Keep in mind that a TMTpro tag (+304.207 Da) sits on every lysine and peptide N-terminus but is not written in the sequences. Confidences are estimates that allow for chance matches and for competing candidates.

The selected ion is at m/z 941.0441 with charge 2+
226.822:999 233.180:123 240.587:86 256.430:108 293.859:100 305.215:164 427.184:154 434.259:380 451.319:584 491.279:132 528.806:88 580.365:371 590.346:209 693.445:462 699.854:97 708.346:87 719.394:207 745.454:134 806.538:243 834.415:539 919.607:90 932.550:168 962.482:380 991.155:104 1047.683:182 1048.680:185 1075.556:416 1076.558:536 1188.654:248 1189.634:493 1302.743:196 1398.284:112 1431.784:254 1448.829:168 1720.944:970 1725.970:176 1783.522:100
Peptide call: EGVEDQLILEK
Probability: 99%
Other contenders: none
Molecular formula: C71[13C]14H143N15[15N]4O27
Intensity explained: 53%
Precursor neutral mass: 1880.074 Da
Stretches of unproven order: none
Fragment assignments: 451.319 [y1], 580.365 [y2], 693.445 [y3], 806.538 [y4], 919.607 [y5], 1047.683 [y6], 434.259 [b1], 491.279 [b2], 590.346 [b3], 719.394 [b4], 834.415 [b5], 962.482 [b6], 1075.556 [b7], 1188.654 [b8], 305.215 [whole tag], 1048.680 [y6 isotope], 1076.558 [b7 isotope]

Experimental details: Proteolytic enzyme: trypsin. The spectra were recorded on Orbitrap Fusion Lumos.